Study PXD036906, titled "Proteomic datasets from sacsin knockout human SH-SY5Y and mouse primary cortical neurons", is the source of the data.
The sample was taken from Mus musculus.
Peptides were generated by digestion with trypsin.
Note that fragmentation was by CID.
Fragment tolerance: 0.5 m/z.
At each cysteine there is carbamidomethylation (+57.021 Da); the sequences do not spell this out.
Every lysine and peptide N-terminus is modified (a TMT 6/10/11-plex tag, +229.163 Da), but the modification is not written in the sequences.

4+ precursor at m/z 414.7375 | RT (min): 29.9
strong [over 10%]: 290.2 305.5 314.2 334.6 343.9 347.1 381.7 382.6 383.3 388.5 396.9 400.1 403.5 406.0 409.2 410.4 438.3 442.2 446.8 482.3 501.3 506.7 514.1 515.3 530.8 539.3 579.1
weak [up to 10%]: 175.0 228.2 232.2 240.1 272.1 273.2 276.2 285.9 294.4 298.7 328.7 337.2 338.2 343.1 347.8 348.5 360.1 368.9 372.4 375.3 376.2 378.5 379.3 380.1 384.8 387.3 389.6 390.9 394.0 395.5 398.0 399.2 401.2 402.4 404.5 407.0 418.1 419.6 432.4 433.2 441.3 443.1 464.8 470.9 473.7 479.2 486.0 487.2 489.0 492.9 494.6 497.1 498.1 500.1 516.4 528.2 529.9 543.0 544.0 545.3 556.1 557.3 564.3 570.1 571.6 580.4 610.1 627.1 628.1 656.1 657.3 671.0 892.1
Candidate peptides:
* LVHNAAGHLNGPAR 0.99
Theoretical neutral mass: 1654.9219 Da; Error: -0.6 ppm; Matched intensity: 58%; Bonds covered: 7 of 13; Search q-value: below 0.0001; Observed mass: 1654.921 Da; Order taken from the database: L1-V2, A5-H8, G11-A13
Peak assignments:
175.0,y1+
400.1,y4+
514.1,y5+
314.2,y6++
482.3,y10++
539.3,y11++
442.2,b2+
579.1,b3+
290.2,b3++
347.1,b4++
515.3,b8++
343.9,b8+++
381.7,b9+++
419.6,b10+++
343.1,y3+ or b1+
382.6,y7++ or b5++
446.8,y9++ or b7++
506.7,b8-NH3++ or b8-H2O++
410.4,parent-H2O++++
401.2,y4+ M+1
443.1,b2+ M+1